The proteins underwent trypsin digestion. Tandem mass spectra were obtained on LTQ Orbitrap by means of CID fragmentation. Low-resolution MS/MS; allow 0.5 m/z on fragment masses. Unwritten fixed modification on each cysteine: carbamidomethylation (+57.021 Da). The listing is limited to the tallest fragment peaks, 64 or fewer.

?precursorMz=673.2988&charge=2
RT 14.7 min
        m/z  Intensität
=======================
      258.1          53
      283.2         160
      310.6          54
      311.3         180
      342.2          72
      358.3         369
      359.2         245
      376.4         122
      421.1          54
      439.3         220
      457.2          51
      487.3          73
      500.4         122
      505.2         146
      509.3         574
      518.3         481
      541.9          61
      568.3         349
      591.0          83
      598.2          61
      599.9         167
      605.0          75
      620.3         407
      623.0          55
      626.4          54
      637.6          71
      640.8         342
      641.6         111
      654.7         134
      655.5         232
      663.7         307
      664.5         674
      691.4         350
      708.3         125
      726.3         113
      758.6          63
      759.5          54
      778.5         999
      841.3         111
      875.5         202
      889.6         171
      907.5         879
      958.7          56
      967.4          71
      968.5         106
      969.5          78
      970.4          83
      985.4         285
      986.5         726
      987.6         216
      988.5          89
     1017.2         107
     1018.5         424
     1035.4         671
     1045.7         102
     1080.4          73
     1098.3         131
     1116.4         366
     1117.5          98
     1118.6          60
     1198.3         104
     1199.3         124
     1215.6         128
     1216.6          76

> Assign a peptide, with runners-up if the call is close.
FYQESADEQTK (very high, 99%)

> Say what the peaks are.
y3 = 376.4 | y4 = 505.2 | y5 = 620.3 | y6 = 691.4 | y7 = 778.5 | y8 = 907.5 | y9 = 1035.4 | y9(2+) = 518.3 | y10(2+) = 599.9 | b2 = 311.3 | b3 = 439.3 | b4 = 568.3 | b5 = 655.5 | b6 = 726.3 | b7 = 841.3 | b8 = 970.4 | b9 = 1098.3 | b10 = 1199.3 | y4-H2O = 487.3 | y10-H2O(2+) = 591.0 | b3-H2O = 421.1 | b6-H2O = 708.3 | b9-H2O = 1080.4 | a2 = 283.2 | precursor-H2O(2+) = 664.5

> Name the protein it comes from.
Putative trifunctional 2-polyprenylphenol hydroxylase/glutamate synthase subunit beta/ferritin domain-containing protein (ACWI_31590, A0A1F2PEJ5, Acetobacterium wieringae), residues 115 to 125 (not unique: other genes encoding it, 2).